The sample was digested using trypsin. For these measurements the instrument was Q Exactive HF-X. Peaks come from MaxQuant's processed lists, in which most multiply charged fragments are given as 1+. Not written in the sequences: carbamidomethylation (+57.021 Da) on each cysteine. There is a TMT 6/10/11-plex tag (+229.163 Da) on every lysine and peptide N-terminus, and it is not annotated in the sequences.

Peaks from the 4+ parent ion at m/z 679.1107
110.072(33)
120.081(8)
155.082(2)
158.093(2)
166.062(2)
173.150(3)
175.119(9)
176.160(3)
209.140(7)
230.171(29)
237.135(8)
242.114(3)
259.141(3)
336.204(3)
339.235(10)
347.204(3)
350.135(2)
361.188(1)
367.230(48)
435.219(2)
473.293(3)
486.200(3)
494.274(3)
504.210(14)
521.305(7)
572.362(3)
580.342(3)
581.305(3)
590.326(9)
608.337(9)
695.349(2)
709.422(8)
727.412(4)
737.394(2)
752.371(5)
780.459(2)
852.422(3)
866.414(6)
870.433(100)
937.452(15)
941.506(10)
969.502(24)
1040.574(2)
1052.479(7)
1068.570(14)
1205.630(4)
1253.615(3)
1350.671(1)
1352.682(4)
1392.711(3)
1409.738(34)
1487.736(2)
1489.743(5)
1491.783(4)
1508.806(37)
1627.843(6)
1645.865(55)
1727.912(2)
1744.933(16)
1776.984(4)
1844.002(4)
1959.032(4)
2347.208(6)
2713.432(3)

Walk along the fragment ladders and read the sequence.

The precursor at m/z 679.1107 with charge 4+ has a neutral mass of 2712.414 Da.

y series from the C-terminal end, starting value H2O + H+ (19.018):
y1 175.119: +156.101 = R
y3 347.204: +172.085 = a gap, perhaps A + T
y4 494.274: +147.070 = F
y5 581.305: +87.031 = S
y6 695.349: +114.044 = N
y7 752.371: +57.022 = G
y8 866.414: +114.043 = N
y9 937.452: +71.038 = A
y10 1052.479: +115.027 = D
y11 1409.738: +357.259 = K(+229.16)
y12 1508.806: +99.068 = V
y13 1645.865: +137.059 = H
y14 1744.933: +99.068 = V
y15 1844.002: +99.069 = V
y16 1959.032: +115.030 = D
y? 2347.208: +388.176 = residues not identified by this step
Remainder from the last y ion to MH+: 366.21 = H with the terminal +229.16

b fragments, read from the N-terminus, starting with one proton (1.007):
b1 367.230: +366.223 = H with the terminal +229.16
b3 521.305: +154.075 = a gap, perhaps G + P
b4 608.337: +87.032 = S
b6 870.433: +262.096 = a gap, perhaps D + F, or M + M
b7 969.502: +99.069 = V
b8 1068.570: +99.068 = V
b9 1205.630: +137.060 = H
b? 1776.984: +571.354 = residues not identified by this step

Given the precursor mass, the b ion at 608.337 and the y ion at 1959.032 break bonds that are 147.06 apart: F

From these steps alone: H[154.075 Da]SFDVVHVKDANGNSF[172.085 Da]R.

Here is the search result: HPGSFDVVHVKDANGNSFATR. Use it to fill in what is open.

- PG: calculated 154.074, observed 154.075
- AT: calculated 172.085, observed 172.085
Total: 2712.414 Da calculated, 2712.414 Da from the precursor.

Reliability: 0.99
Peak labels: {"175.119": "y1", "347.204": "y3", "494.274": "y4", "581.305": "y5", "695.349": "y6", "752.371": "y7", "866.414": "y8", "937.452": "y9", "1052.479": "y10", "1409.738": "y11", "1508.806": "y12", "1645.865": "y13", "1744.933": "y14", "1844.002": "y15", "1959.032": "y16", "2347.208": "y20", "367.230": "b1", "521.305": "b3", "608.337": "b4", "870.433": "b6", "969.502": "b7", "1068.570": "b8", "1205.630": "b9", "1776.984": "b12", "158.093": "y1-NH3", "259.141": "y2-NH3", "1392.711": "y11-NH3", "1491.783": "y12-NH3", "1627.843": "y13-H2O", "1727.912": "y14-NH3", "590.326": "b4-H2O", "737.394": "b5-H2O", "852.422": "b6-H2O", "339.235": "a1", "580.342": "a4", "941.506": "a7", "1040.574": "a8", "2713.432": "precursor", "155.082": "int PG", "209.140": "int VH-CO", "237.135": "int VH", "242.114": "int PGS", "336.204": "int VVH", "350.135": "int SFD", "473.293": "int KD", "504.210": "int PGSFD", "572.362": "int VKD", "709.422": "int HVKD", "110.072": "Imm-H", "120.081": "Imm-F", "230.171": "intact tag"}